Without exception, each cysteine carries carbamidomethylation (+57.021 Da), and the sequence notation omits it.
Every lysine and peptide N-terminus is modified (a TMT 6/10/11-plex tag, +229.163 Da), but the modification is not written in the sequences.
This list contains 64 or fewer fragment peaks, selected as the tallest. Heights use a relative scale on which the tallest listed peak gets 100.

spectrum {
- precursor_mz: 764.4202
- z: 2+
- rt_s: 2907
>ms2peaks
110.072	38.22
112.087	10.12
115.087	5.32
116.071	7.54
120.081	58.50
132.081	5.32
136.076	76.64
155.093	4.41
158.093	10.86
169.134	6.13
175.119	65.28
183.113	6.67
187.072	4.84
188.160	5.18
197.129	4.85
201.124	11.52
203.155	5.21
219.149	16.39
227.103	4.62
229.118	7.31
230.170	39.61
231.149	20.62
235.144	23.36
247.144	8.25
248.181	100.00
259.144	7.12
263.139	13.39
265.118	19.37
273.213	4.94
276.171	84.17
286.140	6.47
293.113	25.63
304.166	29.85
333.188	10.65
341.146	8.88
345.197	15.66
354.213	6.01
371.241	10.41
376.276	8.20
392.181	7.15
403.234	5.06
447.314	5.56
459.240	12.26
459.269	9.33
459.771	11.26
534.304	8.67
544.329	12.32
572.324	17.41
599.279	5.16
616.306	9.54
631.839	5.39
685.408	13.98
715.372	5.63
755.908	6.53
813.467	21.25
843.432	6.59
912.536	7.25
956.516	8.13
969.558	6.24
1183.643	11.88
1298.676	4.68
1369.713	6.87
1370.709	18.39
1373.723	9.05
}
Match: DNLLQVGPESAR
Probability correct: 99%
Elemental formula: C62[13C]4H111N18[15N]O22 | Precursor mass error: +0.2 ppm | Matched intensity: 29% | Cleavages seen: 9 of 11 | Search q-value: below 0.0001 | Observed mass: 1526.826 Da
Annotation: 175.119: y_1, 333.188: y_3, 616.306: y_6, 715.372: y_7, 843.432: y_8, 956.516: y_9, 1183.643: y_11, 345.197: b_1, 459.240: b_2, 572.324: b_3, 685.408: b_4, 813.467: b_5, 912.536: b_6, 969.558: b_7, 158.093: y_1-NH3, 599.279: y_6-NH3, 544.329: a_3, 755.908: precursor-NH3^2, 112.087: immonium R-NH3, 230.170: cleaved tag

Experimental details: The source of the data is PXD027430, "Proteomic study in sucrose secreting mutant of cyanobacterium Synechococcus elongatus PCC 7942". The origin of the sample is Synechococcus elongatus PCC 7942 = FACHB-805. Recorded for this sample: strain: PCC 7942. For digestion, trypsin was used. The spectra were recorded on Q Exactive HF.